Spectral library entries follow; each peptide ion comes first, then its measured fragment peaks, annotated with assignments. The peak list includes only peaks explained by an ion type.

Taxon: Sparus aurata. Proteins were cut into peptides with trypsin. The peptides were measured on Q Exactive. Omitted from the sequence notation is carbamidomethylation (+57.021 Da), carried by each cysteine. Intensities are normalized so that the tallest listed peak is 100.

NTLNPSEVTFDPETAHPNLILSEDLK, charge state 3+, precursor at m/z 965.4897
<pre>
216.097 [100] b2
260.196 [30] y2
296.123 [23] internal-PSE-H2O
301.186 [14] a3
311.170 [37] b3-H2O
314.133 [31] internal-PSE
325.186 [19] internal-LNP
329.180 [43] b3
364.148 [9] internal-TFD
375.222 [9] y3
413.202 [22] internal-PSEV
425.213 [15] b4-H2O
426.198 [12] b4-NH3
443.224 [25] b4
536.243 [12] internal-PETAH
591.297 [18] y5
704.378 [17] y6
838.943 [60] y15 2+
896.457 [13] y16 2+
969.990 [11] y17 2+
970.493 [19] y17 2+ isotope
1020.514 [24] y18 2+
1070.051 [24] y19 2+
1134.570 [17] y20 2+
1141.643 [76] y10
1226.613 [49] y22 2+
1278.696 [20] y11
1297.607 [9] b12-H2O
1318.126 [17] b24 2+
1676.880 [72] y15
1791.903 [15] y16
</pre>
P(correct): 99%

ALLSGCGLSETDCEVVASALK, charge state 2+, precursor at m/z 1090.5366
<pre>
157.133 [45] a2
185.128 [55] b2
260.195 [19] y2
298.211 [23] b3
329.180 [14] internal-VASA
331.233 [18] y3
385.242 [12] b4
418.265 [35] y4
442.265 [9] b5
489.302 [68] y5
588.369 [39] y6
659.317 [12] b7
687.437 [23] y7
772.397 [11] b8
976.510 [23] y9
1081.520 [9] prec-H2O 2+
1192.579 [39] y11
1321.622 [41] y12
1390.638 [10] y13-H2O
1408.658 [100] y13
1521.746 [18] y14
1578.760 [27] y15
1795.811 [16] y17
1796.817 [20] y17 isotope
1831.817 [22] b18-H2O
1882.834 [20] y18
</pre>
P(correct): 99%

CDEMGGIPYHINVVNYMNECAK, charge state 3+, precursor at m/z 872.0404
<pre>
200.138 [16] y2-H2O
201.122 [12] y2-NH3
228.133 [17] internal-GGI
248.068 [9] a2
276.063 [68] b2
325.186 [7] internal-GGIP
377.111 [8] a3
378.178 [16] y3
387.096 [7] b3-H2O
398.180 [23] internal-PYH
405.105 [100] b3
507.222 [7] y4
511.264 [9] internal-IPYH
604.238 [7] y5-NH3
621.262 [19] y5
625.305 [20] internal-PYHIN
724.377 [9] internal-PYHINV
735.278 [7] y6-NH3
752.301 [20] y6
796.368 [13] y13 2+
915.361 [15] y7
926.424 [39] y15 2+
1029.402 [22] y8
1039.987 [21] y18 2+
1105.507 [11] y19 2+
1341.587 [40] y11
1454.669 [20] y12
1851.823 [7] y15
</pre>
P(correct): 99%